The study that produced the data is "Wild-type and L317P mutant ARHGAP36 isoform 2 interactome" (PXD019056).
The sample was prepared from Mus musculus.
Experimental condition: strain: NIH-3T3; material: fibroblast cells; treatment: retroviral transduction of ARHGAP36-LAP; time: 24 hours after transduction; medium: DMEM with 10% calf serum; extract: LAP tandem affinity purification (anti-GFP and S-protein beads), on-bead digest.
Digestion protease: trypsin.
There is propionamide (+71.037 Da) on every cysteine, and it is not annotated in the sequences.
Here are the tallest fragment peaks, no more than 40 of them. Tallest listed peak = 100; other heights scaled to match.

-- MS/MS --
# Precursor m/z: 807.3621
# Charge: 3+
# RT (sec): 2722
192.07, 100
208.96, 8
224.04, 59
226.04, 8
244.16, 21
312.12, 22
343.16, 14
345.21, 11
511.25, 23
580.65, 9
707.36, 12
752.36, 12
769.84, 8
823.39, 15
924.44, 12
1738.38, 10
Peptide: SPGTPAPVQEENDCTAFMETPK
Chance of being right: 0.90
PTMs: only the fixed ones
Calculated monoisotopic mass: 2419.0672 Da
Matched intensity: 31%
Bonds covered: 7 of 21
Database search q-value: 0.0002
Protein match: Proliferation marker protein Ki-67 (Mki67, E9PVX6)
Labelled peaks:
  244.16 y2
  343.16 b4
  345.21 y3
  511.25 b6
  752.36 y6
  823.39 y7
  924.44 y8